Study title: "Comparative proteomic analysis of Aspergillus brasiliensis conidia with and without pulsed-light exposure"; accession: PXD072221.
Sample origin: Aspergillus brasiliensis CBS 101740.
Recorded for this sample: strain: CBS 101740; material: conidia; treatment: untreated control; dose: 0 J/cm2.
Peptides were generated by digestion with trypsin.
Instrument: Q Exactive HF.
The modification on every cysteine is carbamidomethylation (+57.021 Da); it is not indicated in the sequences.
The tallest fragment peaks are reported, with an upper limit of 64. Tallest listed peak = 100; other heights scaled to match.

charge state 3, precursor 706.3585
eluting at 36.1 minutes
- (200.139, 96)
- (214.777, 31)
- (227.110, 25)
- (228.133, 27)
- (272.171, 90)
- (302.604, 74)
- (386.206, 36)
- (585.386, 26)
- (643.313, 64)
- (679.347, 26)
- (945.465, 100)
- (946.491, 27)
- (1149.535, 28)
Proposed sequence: NLTVERFEIDEKGQGEPR (about even)
Peak assignments: 200.139 -> a2 | 228.133 -> b2 | 272.171 -> y2 | 386.206 -> y7 2+ | 643.313 -> y6 | 945.465 -> y16 2+